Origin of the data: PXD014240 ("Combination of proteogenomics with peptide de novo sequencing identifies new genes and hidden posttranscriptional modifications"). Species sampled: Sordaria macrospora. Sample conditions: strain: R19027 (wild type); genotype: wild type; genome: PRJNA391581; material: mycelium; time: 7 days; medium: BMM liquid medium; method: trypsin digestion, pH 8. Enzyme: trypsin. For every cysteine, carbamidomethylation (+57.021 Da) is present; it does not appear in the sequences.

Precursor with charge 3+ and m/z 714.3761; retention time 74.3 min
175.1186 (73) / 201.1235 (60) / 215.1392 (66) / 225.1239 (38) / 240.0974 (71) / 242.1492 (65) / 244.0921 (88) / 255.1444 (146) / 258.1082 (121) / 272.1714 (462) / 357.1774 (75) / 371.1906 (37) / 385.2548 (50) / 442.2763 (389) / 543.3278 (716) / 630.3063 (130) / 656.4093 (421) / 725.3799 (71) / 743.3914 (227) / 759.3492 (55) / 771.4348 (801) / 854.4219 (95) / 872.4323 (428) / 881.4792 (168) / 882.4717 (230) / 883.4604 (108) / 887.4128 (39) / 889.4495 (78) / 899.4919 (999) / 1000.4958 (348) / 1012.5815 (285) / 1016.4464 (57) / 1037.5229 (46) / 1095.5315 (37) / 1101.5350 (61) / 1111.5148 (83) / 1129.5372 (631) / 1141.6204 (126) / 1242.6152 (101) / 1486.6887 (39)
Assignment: LGDKESLEQEIQDITGIPR
Certainty: secure
Modifications: none | Chemical formula: C91H153N25O34 | Error: +2.5 ppm | Cleavages seen: 13 of 18 | Organism: Sordaria macrospora | Measured neutral mass: 2140.106 Da
Annotation:
175.1186 (73) = y1 / 201.1235 (60) = SL internal / 215.1392 (66) = IT internal / 225.1239 (38) = none / 240.0974 (71) = EQ-H2O internal / 242.1492 (65) = IQ internal / 244.0921 (88) = QD internal / 255.1444 (146) = y2-NH3 / 258.1082 (121) = EQ internal / 272.1714 (462) = y2 / 357.1774 (75) = IQD internal / 371.1906 (37) = LEQ internal / 385.2548 (50) = y3 / 442.2763 (389) = y4 / 543.3278 (716) = y5 / 630.3063 (130) = b6 / 656.4093 (421) = y6 / 725.3799 (71) = b7-H2O / 743.3914 (227) = b7 / 759.3492 (55) = none / 771.4348 (801) = y7 / 854.4219 (95) = b8-H2O / 872.4323 (428) = b8 / 881.4792 (168) = y8-H2O / 882.4717 (230) = y8-NH3 / 883.4604 (108) = none / 887.4128 (39) = none / 889.4495 (78) = none / 899.4919 (999) = y8 / 1000.4958 (348) = b9 / 1012.5815 (285) = y9 / 1016.4464 (57) = none / 1037.5229 (46) = none / 1095.5315 (37) = none / 1101.5350 (61) = a10 / 1111.5148 (83) = b10-H2O / 1129.5372 (631) = b10 / 1141.6204 (126) = y10 / 1242.6152 (101) = b11 / 1486.6887 (39) = none